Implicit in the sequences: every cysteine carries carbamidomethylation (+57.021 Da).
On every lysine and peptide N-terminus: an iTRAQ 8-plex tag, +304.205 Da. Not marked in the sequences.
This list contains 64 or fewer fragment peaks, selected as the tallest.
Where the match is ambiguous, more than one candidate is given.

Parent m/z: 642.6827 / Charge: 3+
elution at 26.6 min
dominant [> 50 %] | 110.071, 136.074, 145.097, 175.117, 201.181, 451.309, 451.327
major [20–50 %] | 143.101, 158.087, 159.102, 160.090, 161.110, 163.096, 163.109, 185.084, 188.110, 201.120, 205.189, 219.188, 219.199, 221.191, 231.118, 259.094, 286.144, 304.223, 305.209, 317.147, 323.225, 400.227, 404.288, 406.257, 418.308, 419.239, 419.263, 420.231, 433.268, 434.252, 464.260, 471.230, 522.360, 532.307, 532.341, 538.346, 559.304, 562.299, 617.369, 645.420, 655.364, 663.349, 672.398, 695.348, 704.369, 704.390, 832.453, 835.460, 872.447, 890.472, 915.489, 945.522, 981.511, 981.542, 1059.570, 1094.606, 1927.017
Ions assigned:
136.074 imm(Y)
175.117 y1
464.260 y8-H2O 2+
559.304 b2-NH3
562.299 internal RLYE
617.369 y5
655.364 b8 2+
672.398 b3-NH3
704.390 y6
832.453 y7
835.460 b4-NH3
945.522 y8
981.542 b5
1094.606 b6
Sequences that fit:
1) DRLYEIQSSLLER	fairly confident
Formula: C77[13C]7H140N23[15N]O27 | Precursor error: -13.6 ppm | Bond coverage: 5 of 12 | From protein: proline--tRNA ligase (Ahy_A07g032442, A0A445C6W4) | Taxon: Arachis hypogaea | Order not shown by the fragments: D1-E5, S9-E12

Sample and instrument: Sample species: Arachis hypogaea. Sample conditions: run type: fraction series; material: shell; extract: high-pH reversed-phase peptide fraction; itraq channels: mixed treatment conditions. Protein digestion was performed with trypsin. The instrument in this experiment was TripleTOF 5600.